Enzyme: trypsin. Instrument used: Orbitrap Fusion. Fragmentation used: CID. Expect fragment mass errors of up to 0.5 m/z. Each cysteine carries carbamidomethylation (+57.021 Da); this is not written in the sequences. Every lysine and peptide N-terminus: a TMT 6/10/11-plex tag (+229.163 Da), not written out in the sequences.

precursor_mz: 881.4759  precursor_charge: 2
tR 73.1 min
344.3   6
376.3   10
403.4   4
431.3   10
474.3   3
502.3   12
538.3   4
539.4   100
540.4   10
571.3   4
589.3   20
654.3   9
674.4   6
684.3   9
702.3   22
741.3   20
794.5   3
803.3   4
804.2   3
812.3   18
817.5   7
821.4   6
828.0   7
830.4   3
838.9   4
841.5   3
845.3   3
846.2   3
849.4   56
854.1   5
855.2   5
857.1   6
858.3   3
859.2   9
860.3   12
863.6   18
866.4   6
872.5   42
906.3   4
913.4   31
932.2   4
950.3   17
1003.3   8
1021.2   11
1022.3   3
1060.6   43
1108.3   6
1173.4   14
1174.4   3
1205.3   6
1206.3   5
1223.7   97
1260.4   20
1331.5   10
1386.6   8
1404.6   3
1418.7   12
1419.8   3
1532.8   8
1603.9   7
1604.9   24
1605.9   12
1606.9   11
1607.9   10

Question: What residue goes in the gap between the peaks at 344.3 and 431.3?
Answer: Gap: 87.0 | Match: serine (S) | Residue mass: 87.0

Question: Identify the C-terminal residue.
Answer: K = lysine.

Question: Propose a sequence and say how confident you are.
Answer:
- NSASLFTASDYK, probability 0.99

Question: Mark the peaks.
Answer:
539.4	y(2)
1223.7	b(10)
849.4	b(6)
1060.6	y(7)
872.5	precursor-H2O²⁺
913.4	y(6)
702.3	b(5)
1260.4	y(9)
741.3	y(4)
589.3	b(4)
812.3	y(5)
950.3	b(7)
1173.4	y(8)
502.3	b(3)
1418.7	y(11)
1331.5	y(10)
540.4	y(2) 13C
376.3	y(1)
431.3	b(2)
684.3	b(5)-H2O
654.3	y(3)
1386.6	b(11)
344.3	b(1)
821.4	a(6)
674.4	a(5)
403.4	a(2)
571.3	b(4)-H2O
474.3	a(3)
1419.8	y(11) 13C
1174.4	y(8) 13C

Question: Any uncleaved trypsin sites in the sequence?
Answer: There are none.

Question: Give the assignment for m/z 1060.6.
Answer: m/z 1060.6 is y(7): the last 7 residues (FTASDYK), charge 1+.

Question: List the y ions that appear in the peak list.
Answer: y1, y2, y3, y4, y5, y6, y7, y8, y9, y10 and y11.